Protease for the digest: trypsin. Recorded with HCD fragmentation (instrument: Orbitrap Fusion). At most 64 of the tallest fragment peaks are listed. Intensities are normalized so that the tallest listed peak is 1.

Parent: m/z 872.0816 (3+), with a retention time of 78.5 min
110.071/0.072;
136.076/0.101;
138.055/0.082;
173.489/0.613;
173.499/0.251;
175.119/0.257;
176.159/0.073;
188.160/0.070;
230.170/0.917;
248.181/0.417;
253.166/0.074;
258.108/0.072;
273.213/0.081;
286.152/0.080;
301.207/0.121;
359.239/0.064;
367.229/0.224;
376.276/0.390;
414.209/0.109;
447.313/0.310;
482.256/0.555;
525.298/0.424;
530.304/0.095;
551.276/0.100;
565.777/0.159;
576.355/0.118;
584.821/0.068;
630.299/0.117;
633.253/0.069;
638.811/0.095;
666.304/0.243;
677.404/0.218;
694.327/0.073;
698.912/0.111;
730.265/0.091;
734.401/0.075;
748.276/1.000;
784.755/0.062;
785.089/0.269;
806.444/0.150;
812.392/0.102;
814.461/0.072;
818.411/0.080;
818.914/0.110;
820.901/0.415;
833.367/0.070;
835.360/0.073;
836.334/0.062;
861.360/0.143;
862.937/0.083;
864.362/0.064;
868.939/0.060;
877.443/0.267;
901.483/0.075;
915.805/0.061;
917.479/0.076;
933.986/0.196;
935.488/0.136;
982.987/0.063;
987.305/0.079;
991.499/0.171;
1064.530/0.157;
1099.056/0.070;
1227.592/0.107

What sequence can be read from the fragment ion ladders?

The precursor's neutral mass is 2613.223 Da, given m/z 872.0816 and charge 3+.

y series from the C-terminal end, starting value H2O + H+ (19.018):
y1 376.276: +357.258 = K(+229.16)
y2 447.313: +71.037 = A
y3 576.355: +129.042 = E
y4 677.404: +101.049 = T
y5 806.444: +129.040 = E
y6 935.488: +129.044 = E
y7 1064.530: +129.042 = E
y8 1227.592: +163.062 = Y
From the end of the y ladder to the whole peptide (MH+): 1386.64 = a gap of unknown composition

b series, N-terminal end first, starting from the mass of a proton (1.007):
b1 367.229: +366.222 = H with the terminal +229.16
b2 482.256: +115.027 = D
b3 633.253: +150.997 = C(+47.98)
b4 748.276: +115.023 = D
b5 861.360: +113.084 = L/I

Given the precursor mass, the b ion at 861.360 and the y ion at 1227.592 break bonds that are 526.29 apart: a gap of unknown composition

These steps get as far as (tmt)-HDC(triox)DL[gap 526.29]YEEETEAK(tmt), leaving the gaps open. L = Leu or Ile.

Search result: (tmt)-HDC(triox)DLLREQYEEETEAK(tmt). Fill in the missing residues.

LREQ accounts for the 526.29 gap (calc. 526.286).
Total: 2613.227 Da calculated, 2613.223 Da from the precursor.

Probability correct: 90%
Labelled peaks: immonium H = 110.071, immonium Y = 136.076, intact tag = 230.170, int. EQ = 258.108, int. RE = 286.152, b(1)+ = 367.229, y(1)+ = 376.276, int. REQ = 414.209, y(2)+ = 447.313, b(2)+ = 482.256, b(7)++ = 565.777, y(3)+ = 576.355, b(8)++ = 630.299, b(3)+ = 633.253, y(4)+ = 677.404, b(9)++ = 694.327, b(4)-H2O+ = 730.265, b(4)+ = 748.276, y(5)+ = 806.444, y(11)-NH3++ = 812.392, y(11)++ = 820.901, a(5)+ = 833.367, b(5)+ = 861.360, y(12)-NH3++ = 868.939, y(12)++ = 877.443, y(6)-H2O+ = 917.479, y(13)++ = 933.986, y(6)+ = 935.488, y(14)-NH3++ = 982.987, y(14)++ = 991.499, y(7)+ = 1064.530, y(8)+ = 1227.592